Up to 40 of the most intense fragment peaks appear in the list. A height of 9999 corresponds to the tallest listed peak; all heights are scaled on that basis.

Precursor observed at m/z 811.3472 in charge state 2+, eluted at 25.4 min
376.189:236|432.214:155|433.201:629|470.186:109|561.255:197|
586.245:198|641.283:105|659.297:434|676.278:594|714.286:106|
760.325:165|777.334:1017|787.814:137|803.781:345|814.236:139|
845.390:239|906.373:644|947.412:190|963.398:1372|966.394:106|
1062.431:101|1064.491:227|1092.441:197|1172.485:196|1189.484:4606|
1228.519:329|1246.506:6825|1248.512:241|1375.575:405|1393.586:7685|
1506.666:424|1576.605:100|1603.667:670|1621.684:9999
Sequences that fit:
#1 DLFGPEGETDEQER: 0.99
Mods: none
Formula: C67H100N18O29
Calculated mass: 1620.6904 Da
Mass error: -6.5 ppm
Share of listed intensity explained: 93%
Cleavages seen: 11 of 13
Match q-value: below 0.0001
Species: Periconia digitata
Annotated peaks: b3 (376.189); y3 (432.214); b4 (433.201); y4 (561.255); y10-H2O 2+ (586.245); b6-H2O (641.283); b6 (659.297); y5 (676.278); y6-NH3 (760.325); y6 (777.334); y7 (906.373); y8 (963.398); y9 (1092.441); b11-H2O (1172.485); y10 (1189.484); y11-H2O (1228.519); y11 (1246.506); y12-H2O (1375.575); y12 (1393.586); y13 (1506.666); precursor (1621.684)

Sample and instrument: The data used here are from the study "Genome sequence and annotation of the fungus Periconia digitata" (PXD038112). The sample comes from Periconia digitata. Recorded for this sample: strain: Y3 (CNCM I-4278); material: mycelium. The digesting enzyme was trypsin. MS instrument: timsTOF Pro.